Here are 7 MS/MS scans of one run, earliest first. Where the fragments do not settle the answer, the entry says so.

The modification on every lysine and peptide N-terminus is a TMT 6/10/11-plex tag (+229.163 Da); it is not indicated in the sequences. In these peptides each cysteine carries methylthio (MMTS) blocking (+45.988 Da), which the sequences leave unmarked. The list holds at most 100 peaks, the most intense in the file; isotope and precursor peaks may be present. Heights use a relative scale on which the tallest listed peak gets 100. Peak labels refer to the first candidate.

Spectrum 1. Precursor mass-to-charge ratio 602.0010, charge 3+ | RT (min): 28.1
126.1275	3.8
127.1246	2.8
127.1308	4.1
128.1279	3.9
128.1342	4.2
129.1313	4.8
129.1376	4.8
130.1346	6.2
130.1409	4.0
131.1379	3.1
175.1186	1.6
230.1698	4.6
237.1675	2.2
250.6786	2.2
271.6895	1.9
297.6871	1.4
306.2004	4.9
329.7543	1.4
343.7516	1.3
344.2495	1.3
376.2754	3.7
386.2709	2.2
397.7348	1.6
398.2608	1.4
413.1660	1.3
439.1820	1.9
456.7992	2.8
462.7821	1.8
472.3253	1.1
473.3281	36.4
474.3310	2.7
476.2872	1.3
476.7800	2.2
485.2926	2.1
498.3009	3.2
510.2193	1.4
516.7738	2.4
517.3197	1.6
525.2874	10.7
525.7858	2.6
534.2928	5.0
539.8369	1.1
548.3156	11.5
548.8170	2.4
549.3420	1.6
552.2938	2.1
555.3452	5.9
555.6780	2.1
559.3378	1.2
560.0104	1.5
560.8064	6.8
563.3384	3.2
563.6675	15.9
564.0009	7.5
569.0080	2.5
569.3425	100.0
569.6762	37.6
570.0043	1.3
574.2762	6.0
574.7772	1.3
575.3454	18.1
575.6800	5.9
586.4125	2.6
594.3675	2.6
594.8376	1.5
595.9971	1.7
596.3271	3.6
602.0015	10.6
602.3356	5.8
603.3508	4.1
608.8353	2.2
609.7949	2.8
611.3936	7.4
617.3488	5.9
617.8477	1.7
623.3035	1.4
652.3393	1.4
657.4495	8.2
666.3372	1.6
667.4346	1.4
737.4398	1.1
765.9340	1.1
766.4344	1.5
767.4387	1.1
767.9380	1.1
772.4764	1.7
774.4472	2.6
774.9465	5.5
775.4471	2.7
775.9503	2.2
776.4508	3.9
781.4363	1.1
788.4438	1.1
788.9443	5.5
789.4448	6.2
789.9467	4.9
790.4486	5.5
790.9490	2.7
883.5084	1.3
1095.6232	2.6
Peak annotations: 376.2754 (y1 +K) | 473.3281 (y2 +P) | 237.1675 (y2++) | 586.4125 (y3 +I) | 657.4495 (y4 +A) | 772.4764 (y5 +D) | 1095.6232 (y8 +PPE) | 548.3156 (y8++) | 386.2709 (b1 +R) | 271.6895 (b2++ +R) | 574.2762 (b7++) | 609.7949 (b8++ +A) | 666.3372 (b9++ +I) | 883.5084 (y6-H2O) | 623.3035 (y9-NH3++) | 611.3936 (b3-H3PO4) | 306.2004 (b3-H3PO4++) | 525.2874 (b7-H3PO4++) | 560.8064 (b8-H3PO4++) | 617.3488 (b9-H3PO4++) | 569.3425 (precursor-H3PO4+++) | 595.9971 (precursor-H2O+++) | 596.3271 (precursor-NH3+++) | 602.0015 (precursor+++) | 413.1660 (internal PEDA) | 439.1820 (internal PPED) | 510.2193 (internal PPEDA) | 230.1698 (tag ion) | 126.1275 (reporter ion) | 127.1246 (reporter ion) | 127.1308 (reporter ion) | 128.1279 (reporter ion) | 128.1342 (reporter ion) | 129.1313 (reporter ion) | 129.1376 (reporter ion) | 130.1346 (reporter ion) | 130.1409 (reporter ion) | 131.1379 (reporter ion) | 474.3310 (y2 isotope) | 525.7858 (b7-H3PO4++ isotope) | 548.8170 (y8++ isotope) | 569.6762 (precursor-H3PO4+++ isotope) | 574.7772 (b7++ isotope) | 602.3356 (precursor+++ isotope) | 617.8477 (b9-H3PO4++ isotope)
Putative peptide: RRS[Phospho]PPEDAIPK
Probability correct: 0.99

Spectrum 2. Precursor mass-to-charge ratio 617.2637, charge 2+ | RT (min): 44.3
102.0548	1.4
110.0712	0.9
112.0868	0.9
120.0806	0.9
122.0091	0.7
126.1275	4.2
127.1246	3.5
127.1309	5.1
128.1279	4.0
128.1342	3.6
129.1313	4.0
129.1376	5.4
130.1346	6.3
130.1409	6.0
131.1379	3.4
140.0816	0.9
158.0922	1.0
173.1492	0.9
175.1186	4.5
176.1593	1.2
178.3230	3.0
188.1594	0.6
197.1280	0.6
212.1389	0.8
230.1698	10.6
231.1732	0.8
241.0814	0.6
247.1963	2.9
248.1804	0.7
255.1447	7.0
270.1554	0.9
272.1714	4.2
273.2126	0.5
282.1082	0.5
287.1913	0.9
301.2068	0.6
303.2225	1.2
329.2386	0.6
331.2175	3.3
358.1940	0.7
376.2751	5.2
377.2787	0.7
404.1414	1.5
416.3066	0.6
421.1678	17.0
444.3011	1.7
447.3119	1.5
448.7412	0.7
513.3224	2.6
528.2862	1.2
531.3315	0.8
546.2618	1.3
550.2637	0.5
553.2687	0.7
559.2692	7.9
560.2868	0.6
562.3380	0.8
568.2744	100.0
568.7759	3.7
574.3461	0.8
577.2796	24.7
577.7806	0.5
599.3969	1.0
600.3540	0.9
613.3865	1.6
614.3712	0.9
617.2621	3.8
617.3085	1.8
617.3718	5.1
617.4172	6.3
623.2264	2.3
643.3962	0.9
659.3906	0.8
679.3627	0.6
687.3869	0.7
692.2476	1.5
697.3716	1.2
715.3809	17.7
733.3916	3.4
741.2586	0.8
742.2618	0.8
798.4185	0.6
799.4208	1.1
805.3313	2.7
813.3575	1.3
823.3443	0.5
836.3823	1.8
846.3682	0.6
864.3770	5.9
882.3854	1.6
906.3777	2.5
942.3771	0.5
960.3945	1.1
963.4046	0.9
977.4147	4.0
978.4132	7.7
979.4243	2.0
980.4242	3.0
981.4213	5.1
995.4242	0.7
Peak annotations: 175.1186 (y1 +R) | 272.1714 (y2 +P) | 421.1678 (y3 +C) | 623.2264 (y5 +SD) | 331.2175 (b1 +T) | 444.3011 (b2 +L) | 813.3575 (b5 +S[Phospho]SD) | 158.0922 (y1-NH3) | 255.1447 (y2-NH3) | 404.1414 (y3-NH3) | 692.2476 (y6-H3PO4) | 805.3313 (y7-H3PO4) | 513.3224 (b3-H3PO4) | 600.3540 (b4-H3PO4) | 715.3809 (b5-H3PO4) | 864.3770 (b6-H3PO4) | 303.2225 (a1) | 416.3066 (a2) | 568.2744 (precursor-H3PO4++) | 617.2621 (precursor++) | 112.0868 (immonium R-NH3) | 230.1698 (tag ion) | 126.1275 (reporter ion) | 127.1246 (reporter ion) | 127.1309 (reporter ion) | 128.1279 (reporter ion) | 128.1342 (reporter ion) | 129.1313 (reporter ion) | 129.1376 (reporter ion) | 130.1346 (reporter ion) | 130.1409 (reporter ion) | 131.1379 (reporter ion) | 231.1732 (tag ion isotope) | 568.7759 (precursor-H3PO4++ isotope)
Putative peptide: TLS[Phospho]SDCPR
Probability correct: 0.98

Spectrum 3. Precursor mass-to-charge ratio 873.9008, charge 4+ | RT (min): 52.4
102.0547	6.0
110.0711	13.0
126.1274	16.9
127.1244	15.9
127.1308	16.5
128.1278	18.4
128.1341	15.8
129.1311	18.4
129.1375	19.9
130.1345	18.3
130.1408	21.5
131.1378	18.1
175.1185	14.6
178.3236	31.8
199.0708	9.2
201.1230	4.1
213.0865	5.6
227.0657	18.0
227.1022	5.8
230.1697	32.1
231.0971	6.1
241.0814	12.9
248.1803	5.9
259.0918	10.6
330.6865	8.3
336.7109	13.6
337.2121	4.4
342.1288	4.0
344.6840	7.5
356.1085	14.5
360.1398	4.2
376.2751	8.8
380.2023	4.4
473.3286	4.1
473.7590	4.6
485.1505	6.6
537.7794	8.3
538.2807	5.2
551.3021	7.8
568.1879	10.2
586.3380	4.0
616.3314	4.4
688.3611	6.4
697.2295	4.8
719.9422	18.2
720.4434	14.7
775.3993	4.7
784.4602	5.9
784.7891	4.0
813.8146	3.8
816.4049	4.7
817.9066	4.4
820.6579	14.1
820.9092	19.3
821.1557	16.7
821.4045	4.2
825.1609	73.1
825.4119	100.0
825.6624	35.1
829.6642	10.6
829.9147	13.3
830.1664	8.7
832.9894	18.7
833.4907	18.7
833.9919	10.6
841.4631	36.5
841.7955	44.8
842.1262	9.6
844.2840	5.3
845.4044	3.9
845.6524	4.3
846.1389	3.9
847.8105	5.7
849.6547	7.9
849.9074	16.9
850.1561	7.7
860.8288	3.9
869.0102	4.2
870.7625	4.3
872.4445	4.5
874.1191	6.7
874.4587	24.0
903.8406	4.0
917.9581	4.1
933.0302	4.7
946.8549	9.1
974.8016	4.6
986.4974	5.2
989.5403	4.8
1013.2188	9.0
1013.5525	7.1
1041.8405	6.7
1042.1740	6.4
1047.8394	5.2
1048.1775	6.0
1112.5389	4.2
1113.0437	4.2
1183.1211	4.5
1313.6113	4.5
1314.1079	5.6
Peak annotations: 175.1185 (y1 +R) | 336.7109 (y5++) | 537.7794 (y9++) | 551.3021 (b3 +FSS) | 688.3611 (b4 +H) | 344.6840 (b4++) | 380.2023 (b5++ +A) | 102.0547 (immonium E) | 110.0711 (immonium H) | 230.1697 (tag ion) | 126.1274 (reporter ion) | 127.1244 (reporter ion) | 127.1308 (reporter ion) | 128.1278 (reporter ion) | 128.1341 (reporter ion) | 129.1311 (reporter ion) | 129.1375 (reporter ion) | 130.1345 (reporter ion) | 130.1408 (reporter ion) | 131.1378 (reporter ion) | 337.2121 (y5++ isotope) | 538.2807 (y9++ isotope)
Putative peptide: FSSHATFS[Phospho]LSGRS[Phospho]PSVEHDEASDLEVRR
Probability correct: 0.20
Runners-up: FSSHATFSLSGRS[Phospho]PS[Phospho]VEHDEASDLEVRR, probability 0.15; FSSHATFSLS[Phospho]GRS[Phospho]PSVEHDEASDLEVRR, probability 0.15; FSSHAT[Phospho]FSLSGRS[Phospho]PSVEHDEASDLEVRR, probability 0.10
These differ only in where the modification sits.

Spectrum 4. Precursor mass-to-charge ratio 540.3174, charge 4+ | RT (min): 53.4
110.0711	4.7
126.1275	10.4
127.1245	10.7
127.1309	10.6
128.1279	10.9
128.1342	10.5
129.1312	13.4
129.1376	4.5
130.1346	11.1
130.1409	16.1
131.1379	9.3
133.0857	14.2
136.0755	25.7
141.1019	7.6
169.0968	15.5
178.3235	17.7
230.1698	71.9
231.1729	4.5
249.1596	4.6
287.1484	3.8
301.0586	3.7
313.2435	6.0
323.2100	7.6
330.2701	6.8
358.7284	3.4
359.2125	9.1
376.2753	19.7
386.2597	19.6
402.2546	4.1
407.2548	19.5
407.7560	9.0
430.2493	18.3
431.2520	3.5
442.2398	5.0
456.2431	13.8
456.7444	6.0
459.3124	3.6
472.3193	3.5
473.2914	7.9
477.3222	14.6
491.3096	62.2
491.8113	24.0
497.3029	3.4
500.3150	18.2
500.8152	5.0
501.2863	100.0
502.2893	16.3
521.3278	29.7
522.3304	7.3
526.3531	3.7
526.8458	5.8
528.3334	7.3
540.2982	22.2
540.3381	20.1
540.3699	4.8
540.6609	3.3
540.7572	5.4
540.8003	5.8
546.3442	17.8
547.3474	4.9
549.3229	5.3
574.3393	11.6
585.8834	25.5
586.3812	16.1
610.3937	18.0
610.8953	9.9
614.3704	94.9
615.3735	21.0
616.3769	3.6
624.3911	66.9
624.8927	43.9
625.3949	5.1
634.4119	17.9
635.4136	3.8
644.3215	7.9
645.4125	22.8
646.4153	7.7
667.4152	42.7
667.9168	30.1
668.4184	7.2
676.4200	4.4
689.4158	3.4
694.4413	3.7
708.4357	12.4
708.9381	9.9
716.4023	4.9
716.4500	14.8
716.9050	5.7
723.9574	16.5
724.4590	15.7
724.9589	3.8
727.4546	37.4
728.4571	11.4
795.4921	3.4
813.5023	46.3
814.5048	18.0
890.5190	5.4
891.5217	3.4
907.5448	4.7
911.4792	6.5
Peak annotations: 376.2753 (y1 +K) | 477.3222 (y2 +T) | 644.3215 (y3 +S[Phospho]) | 911.4792 (y6 +PAV) | 456.2431 (y6++) | 716.4023 (y8++ +YK) | 359.2125 (b1 +E) | 430.2493 (b2 +A) | 501.2863 (b3 +A) | 614.3704 (b4 +I) | 727.4546 (b5 +L) | 890.5190 (b6 +Y) | 624.3911 (b7++ +K) | 708.4357 (b9++ +PA) | 459.3124 (y2-H2O) | 546.3442 (y3-H3PO4) | 645.4125 (y4-H3PO4) | 323.2100 (y4-H3PO4++) | 716.4500 (y5-H3PO4) | 358.7284 (y5-H3PO4++) | 813.5023 (y6-H3PO4) | 407.2548 (y6-H3PO4++) | 585.8834 (y7-H3PO4++) | 667.4152 (y8-H3PO4++) | 723.9574 (y9-H3PO4++) | 402.2546 (a2) | 473.2914 (a3) | 141.1019 (internal PA-CO) | 169.0968 (internal PA) | 521.3278 (internal YK) | 526.3531 (internal KPA) | 634.4119 (internal LYK) | 689.4158 (internal YKPA) | 136.0755 (immonium Y) | 230.1698 (tag ion) | 126.1275 (reporter ion) | 127.1245 (reporter ion) | 127.1309 (reporter ion) | 128.1279 (reporter ion) | 128.1342 (reporter ion) | 129.1312 (reporter ion) | 129.1376 (reporter ion) | 130.1346 (reporter ion) | 130.1409 (reporter ion) | 131.1379 (reporter ion) | 231.1729 (tag ion isotope) | 407.7560 (y6-H3PO4++ isotope) | 431.2520 (b2 isotope) | 456.7444 (y6++ isotope) | 502.2893 (b3 isotope) | 522.3304 (internal YK isotope) | 547.3474 (y3-H3PO4 isotope) | 586.3812 (y7-H3PO4++ isotope) | 615.3735 (b4 isotope) | 616.3769 (b4 2nd isotope) | 624.8927 (b7++ isotope) | 625.3949 (b7++ 2nd isotope) | 635.4136 (internal LYK isotope) | 646.4153 (y4-H3PO4 isotope) | 667.9168 (y8-H3PO4++ isotope) | 668.4184 (y8-H3PO4++ 2nd isotope) | 708.9381 (b9++ isotope) | 716.9050 (y8++ isotope) | 724.4590 (y9-H3PO4++ isotope) | 724.9589 (y9-H3PO4++ 2nd isotope) | 728.4571 (b5 isotope) | 814.5048 (y6-H3PO4 isotope) | 891.5217 (b6 isotope)
Putative peptide: EAAILYKPAVS[Phospho]TK
Probability correct: 0.99

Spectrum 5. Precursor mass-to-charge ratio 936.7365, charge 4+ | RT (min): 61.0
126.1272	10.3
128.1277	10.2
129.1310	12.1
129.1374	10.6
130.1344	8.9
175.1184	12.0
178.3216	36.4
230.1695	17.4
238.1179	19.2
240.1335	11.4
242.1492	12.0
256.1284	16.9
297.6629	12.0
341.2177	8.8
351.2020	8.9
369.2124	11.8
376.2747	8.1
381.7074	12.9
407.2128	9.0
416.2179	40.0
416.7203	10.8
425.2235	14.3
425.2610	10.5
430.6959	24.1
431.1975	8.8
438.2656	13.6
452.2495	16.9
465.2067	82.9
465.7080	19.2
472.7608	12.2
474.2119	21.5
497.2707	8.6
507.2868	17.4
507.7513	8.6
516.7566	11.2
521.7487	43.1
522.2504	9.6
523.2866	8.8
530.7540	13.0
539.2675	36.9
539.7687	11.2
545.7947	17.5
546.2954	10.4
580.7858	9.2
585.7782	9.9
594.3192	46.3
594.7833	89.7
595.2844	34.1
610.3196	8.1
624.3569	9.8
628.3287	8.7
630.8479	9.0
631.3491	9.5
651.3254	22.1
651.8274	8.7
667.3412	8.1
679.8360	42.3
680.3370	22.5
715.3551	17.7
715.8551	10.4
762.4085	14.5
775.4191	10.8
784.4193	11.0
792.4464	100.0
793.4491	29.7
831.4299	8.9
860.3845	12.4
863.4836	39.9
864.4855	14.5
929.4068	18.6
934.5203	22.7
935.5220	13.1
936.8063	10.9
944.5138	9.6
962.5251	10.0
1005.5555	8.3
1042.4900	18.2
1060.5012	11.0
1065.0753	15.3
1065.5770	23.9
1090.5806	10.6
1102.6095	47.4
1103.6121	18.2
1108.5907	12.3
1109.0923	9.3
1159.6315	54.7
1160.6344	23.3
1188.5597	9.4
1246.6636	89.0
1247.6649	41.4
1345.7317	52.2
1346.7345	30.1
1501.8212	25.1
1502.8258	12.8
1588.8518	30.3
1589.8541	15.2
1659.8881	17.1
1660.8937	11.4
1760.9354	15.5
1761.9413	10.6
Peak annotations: 175.1184 (y1 +R) | 425.2610 (y3 +HL) | 624.3569 (y5 +AQ) | 792.4464 (y7 +PA) | 863.4836 (y8 +A) | 934.5203 (y9 +A) | 1005.5555 (y10 +A) | 1102.6095 (y11 +P) | 1159.6315 (y12 +G) | 1246.6636 (y13 +S) | 1345.7317 (y14 +V) | 1501.8212 (y16 +GV) | 1588.8518 (y17 +S) | 1659.8881 (y18 +A) | 1760.9354 (y19 +T) | 1065.0753 (y23++) | 1108.5907 (y24++ +S) | 438.2656 (b2 +AH) | 860.3845 (b6) | 430.6959 (b6++) | 474.2119 (b7++ +S) | 1060.5012 (b8 +L) | 530.7540 (b8++) | 1188.5597 (b9 +Q) | 594.7833 (b9++) | 651.3254 (b10++ +L) | 679.8360 (b11++ +G) | 715.3551 (b12++ +A) | 775.4191 (y7-NH3) | 507.2868 (b3-H3PO4) | 594.3192 (b4-H3PO4) | 297.6629 (b4-H3PO4++) | 762.4085 (b6-H3PO4) | 381.7074 (b6-H3PO4++) | 929.4068 (b7-H2O) | 425.2235 (b7-H3PO4++) | 465.2067 (b7-H2O++) | 962.5251 (b8-H3PO4) | 1042.4900 (b8-H2O) | 521.7487 (b8-H2O++) | 1090.5806 (b9-H3PO4) | 545.7947 (b9-H3PO4++) | 585.7782 (b9-H2O++) | 630.8479 (b11-H3PO4++) | 238.1179 (internal SPA-H2O) | 240.1335 (internal PAA) | 242.1492 (internal LQ) | 256.1284 (internal SPA) | 341.2177 (internal LGAV) | 369.2124 (internal PASL) | 497.2707 (internal PASLQ) | 230.1695 (tag ion) | 126.1272 (reporter ion) | 128.1277 (reporter ion) | 129.1310 (reporter ion) | 129.1374 (reporter ion) | 130.1344 (reporter ion) | 431.1975 (b6++ isotope) | 465.7080 (b7-H2O++ isotope) | 522.2504 (b8-H2O++ isotope) | 546.2954 (b9-H3PO4++ isotope) | 595.2844 (b9++ isotope) | 631.3491 (b11-H3PO4++ isotope) | 651.8274 (b10++ isotope) | 680.3370 (b11++ isotope) | 715.8551 (b12++ isotope) | 793.4491 (y7 isotope) | 864.4855 (y8 isotope) | 935.5220 (y9 isotope) | 1065.5770 (y23++ isotope) | 1103.6121 (y11 isotope) | 1109.0923 (y24++ isotope) | 1160.6344 (y12 isotope) | 1247.6649 (y13 isotope) | 1346.7345 (y14 isotope) | 1502.8258 (y16 isotope) | 1589.8541 (y17 isotope) | 1660.8937 (y18 isotope) | 1761.9413 (y19 isotope)
Putative peptide: AHS[Phospho]SPASLQLGAVSPGTLTASGVVSGPAAAPAAQHLR
Probability correct: 0.50
Runners-up: AHSS[Phospho]PASLQLGAVSPGTLTASGVVSGPAAAPAAQHLR, probability 0.45
These differ only in where the modification sits.

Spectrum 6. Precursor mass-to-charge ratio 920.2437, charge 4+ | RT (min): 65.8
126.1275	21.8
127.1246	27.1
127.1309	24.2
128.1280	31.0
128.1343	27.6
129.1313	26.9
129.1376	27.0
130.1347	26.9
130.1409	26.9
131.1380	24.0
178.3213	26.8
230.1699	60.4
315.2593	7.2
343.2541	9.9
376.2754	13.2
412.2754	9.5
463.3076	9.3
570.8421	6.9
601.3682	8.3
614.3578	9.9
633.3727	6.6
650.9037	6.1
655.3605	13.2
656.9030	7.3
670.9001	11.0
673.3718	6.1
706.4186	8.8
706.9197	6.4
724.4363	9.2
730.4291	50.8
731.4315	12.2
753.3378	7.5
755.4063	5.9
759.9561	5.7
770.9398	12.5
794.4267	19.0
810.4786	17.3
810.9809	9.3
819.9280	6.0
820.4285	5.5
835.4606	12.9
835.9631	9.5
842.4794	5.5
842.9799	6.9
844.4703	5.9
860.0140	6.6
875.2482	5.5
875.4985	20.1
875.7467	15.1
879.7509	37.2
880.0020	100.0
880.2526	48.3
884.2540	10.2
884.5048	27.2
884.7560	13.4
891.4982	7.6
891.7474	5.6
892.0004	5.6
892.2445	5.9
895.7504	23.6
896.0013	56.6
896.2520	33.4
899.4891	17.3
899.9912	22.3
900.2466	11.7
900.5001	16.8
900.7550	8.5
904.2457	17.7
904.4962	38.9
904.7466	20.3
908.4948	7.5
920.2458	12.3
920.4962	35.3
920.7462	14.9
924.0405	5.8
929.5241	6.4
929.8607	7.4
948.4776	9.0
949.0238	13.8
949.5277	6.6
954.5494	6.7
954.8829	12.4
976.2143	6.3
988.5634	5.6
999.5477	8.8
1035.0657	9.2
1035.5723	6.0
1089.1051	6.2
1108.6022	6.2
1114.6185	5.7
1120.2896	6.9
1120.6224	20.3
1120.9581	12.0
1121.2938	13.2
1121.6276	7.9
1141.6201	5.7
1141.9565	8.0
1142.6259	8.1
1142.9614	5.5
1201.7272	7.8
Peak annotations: 376.2754 (y1 +K) | 463.3076 (y2 +S) | 794.4267 (y5 +PSM[Oxidation]) | 633.3727 (y7++ +NK) | 842.4794 (y11++) | 343.2541 (b1 +L) | 753.3378 (b4 +S[Phospho]QD) | 755.4063 (b9++) | 819.9280 (b10++ +E) | 948.4776 (b12++ +EQ) | 730.4291 (y5-CH4SO) | 1201.7272 (y7-CH4SO) | 601.3682 (y7-CH4SO++) | 810.4786 (y11-CH4SO++) | 412.2754 (b2-H3PO4) | 655.3605 (b4-H3PO4) | 570.8421 (b6-H3PO4++) | 614.3578 (b7-H3PO4++) | 670.9001 (b8-H3PO4++) | 706.4186 (b9-H3PO4++) | 770.9398 (b10-H3PO4++) | 835.4606 (b11-H3PO4++) | 899.4891 (b12-H3PO4++) | 949.0238 (b13-H3PO4++) | 999.5477 (b14-H3PO4++) | 1035.0657 (b15-H3PO4++) | 1108.6022 (b16-H3PO4++) | 315.2593 (a1) | 895.7504 (precursor-H3PO4++++) | 904.2457 (precursor-CH4SO++++) | 920.2458 (precursor++++) | 230.1699 (tag ion) | 126.1275 (reporter ion) | 127.1246 (reporter ion) | 127.1309 (reporter ion) | 128.1280 (reporter ion) | 128.1343 (reporter ion) | 129.1313 (reporter ion) | 129.1376 (reporter ion) | 130.1347 (reporter ion) | 130.1409 (reporter ion) | 131.1380 (reporter ion) | 706.9197 (b9-H3PO4++ isotope) | 731.4315 (y5-CH4SO isotope) | 810.9809 (y11-CH4SO++ isotope) | 820.4285 (b10++ isotope) | 835.9631 (b11-H3PO4++ isotope) | 842.9799 (y11++ isotope) | 896.0013 (precursor-H3PO4++++ isotope) | 896.2520 (precursor-H3PO4++++ 2nd isotope) | 899.9912 (b12-H3PO4++ isotope) | 900.5001 (b12-H3PO4++ 2nd isotope) | 904.4962 (precursor-CH4SO++++ isotope) | 904.7466 (precursor-CH4SO++++ 2nd isotope) | 920.4962 (precursor++++ isotope) | 920.7462 (precursor++++ 2nd isotope) | 949.5277 (b13-H3PO4++ isotope) | 1035.5723 (b15-H3PO4++ isotope)
Putative peptide: LS[Phospho]QDKQSLAEEQVTAFVNKPSM[Oxidation]SK
Probability correct: 0.99

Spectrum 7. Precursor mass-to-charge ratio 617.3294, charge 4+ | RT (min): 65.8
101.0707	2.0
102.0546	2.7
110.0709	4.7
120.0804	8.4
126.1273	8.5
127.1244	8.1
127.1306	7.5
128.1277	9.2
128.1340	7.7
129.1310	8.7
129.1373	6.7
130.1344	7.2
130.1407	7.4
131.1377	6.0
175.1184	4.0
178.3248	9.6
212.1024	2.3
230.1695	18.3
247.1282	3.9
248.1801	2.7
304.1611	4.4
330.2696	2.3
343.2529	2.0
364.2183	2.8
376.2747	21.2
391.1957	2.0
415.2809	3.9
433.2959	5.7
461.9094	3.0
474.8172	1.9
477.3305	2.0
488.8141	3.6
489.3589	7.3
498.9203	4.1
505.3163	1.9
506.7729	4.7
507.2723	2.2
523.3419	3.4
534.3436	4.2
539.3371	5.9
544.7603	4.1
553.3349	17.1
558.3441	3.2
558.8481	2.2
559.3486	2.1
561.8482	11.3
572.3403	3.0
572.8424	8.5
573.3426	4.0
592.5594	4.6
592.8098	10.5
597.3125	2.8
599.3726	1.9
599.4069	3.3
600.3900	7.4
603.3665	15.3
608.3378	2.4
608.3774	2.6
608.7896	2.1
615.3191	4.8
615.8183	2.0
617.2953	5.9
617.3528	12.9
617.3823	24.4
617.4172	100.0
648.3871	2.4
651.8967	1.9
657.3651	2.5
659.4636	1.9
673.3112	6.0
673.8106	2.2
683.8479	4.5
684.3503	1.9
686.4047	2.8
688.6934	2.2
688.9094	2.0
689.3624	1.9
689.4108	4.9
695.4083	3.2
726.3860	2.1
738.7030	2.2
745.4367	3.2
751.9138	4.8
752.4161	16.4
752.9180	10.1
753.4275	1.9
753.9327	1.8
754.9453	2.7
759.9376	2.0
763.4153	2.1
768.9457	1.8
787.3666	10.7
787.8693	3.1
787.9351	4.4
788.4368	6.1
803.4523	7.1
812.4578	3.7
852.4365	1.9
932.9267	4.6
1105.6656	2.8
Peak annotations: 376.2747 (y1 +K) | 489.3589 (y2 +L) | 659.4636 (y4 +GL) | 544.7603 (b8++) | 608.7896 (b10++ +AG) | 673.3112 (b11++ +E) | 787.3666 (b13++ +LD) | 932.9267 (b16++ +FSG) | 101.0707 (immonium Q) | 102.0546 (immonium E) | 120.0804 (immonium F) | 230.1695 (tag ion) | 126.1273 (reporter ion) | 127.1244 (reporter ion) | 127.1306 (reporter ion) | 128.1277 (reporter ion) | 128.1340 (reporter ion) | 129.1310 (reporter ion) | 129.1373 (reporter ion) | 130.1344 (reporter ion) | 130.1407 (reporter ion) | 131.1377 (reporter ion) | 673.8106 (b11++ isotope) | 787.8693 (b13++ isotope)
Putative peptide: RSGEGQEDAGELDFSGLLK
Probability correct: 0.99

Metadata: Origin (species): Mus musculus. Sample details: strain: C57BL/6J; material: quadriceps muscle; extract: TiO2 phosphopeptide enrichment (acetyl-lysine flow-through); sex: female; mixed groups: young, aged, aged + Corylin, pooled reference. The proteins underwent trypsin digestion. These spectra were measured on Orbitrap Fusion Lumos.